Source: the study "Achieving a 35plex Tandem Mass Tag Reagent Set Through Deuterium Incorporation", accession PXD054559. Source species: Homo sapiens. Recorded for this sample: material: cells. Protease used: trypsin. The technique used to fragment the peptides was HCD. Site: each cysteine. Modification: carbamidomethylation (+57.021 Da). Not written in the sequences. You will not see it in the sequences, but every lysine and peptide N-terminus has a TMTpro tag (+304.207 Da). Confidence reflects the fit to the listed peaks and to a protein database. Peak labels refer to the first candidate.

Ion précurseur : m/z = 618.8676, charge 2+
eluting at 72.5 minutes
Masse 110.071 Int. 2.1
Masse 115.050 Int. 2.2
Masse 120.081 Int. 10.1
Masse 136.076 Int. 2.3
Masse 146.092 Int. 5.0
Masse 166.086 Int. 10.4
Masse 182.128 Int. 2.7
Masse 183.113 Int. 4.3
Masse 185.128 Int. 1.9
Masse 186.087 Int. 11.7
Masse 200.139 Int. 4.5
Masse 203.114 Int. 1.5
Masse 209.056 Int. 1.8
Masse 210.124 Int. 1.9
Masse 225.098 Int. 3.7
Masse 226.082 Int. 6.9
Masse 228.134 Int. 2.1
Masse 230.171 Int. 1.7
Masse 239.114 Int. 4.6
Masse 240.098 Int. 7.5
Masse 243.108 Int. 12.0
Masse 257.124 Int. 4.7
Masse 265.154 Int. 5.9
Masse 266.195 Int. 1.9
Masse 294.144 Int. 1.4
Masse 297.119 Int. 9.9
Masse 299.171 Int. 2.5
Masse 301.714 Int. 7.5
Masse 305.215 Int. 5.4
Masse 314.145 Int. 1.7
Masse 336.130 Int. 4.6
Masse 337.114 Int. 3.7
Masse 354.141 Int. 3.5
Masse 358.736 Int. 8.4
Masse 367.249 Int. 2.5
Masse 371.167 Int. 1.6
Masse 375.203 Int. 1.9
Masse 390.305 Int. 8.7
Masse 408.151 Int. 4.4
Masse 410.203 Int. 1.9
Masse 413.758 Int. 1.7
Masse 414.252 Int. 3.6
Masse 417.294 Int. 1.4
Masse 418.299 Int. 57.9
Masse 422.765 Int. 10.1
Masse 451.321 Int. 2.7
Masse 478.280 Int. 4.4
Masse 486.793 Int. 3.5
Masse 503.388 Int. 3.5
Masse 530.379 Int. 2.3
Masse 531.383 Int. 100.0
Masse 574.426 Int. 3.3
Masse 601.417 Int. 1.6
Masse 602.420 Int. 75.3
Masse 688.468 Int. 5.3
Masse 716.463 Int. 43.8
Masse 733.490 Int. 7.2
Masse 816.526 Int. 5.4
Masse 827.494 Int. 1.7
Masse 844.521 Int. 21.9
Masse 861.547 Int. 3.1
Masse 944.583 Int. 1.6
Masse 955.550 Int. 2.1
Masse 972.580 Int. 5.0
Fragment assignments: 166.086 y1 +F; 265.154 y2 +V; 418.299 b1 +L; 531.383 b2 +L; 602.420 b3 +A; 716.463 b4 +N; 844.521 b5 +Q; 972.580 b6 +Q; 375.203 y3-H2O; 827.494 b5-NH3; 955.550 b6-NH3; 390.305 a1; 503.388 a2; 574.426 a3; 688.468 a4; 816.526 a5; 944.583 a6; 185.128 int(LA); 186.087 int(AN); 200.139 int(QV-CO); 228.134 int(QV); 243.108 int(NQ); 257.124 int(QQ); 299.171 int(LAN); 314.145 int(ANQ); 371.167 int(NQQ); 120.081 imm. F; 305.215 cleaved tag
Putative IDs:
1. LLANQQVF, probability 0.99
Modifications: only the fixed ones; Elemental formula: C51[13C]7H94N12[15N]2O15; Precursor error: +0.6 ppm; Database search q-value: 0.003; Protein match: LIM domain and actin-binding protein 1 (LIMA1, Q9UHB6); Position in protein: 403-410; Organism: Homo sapiens; Peptide ends: one end was not made by the enzyme; Stretches of unproven order: none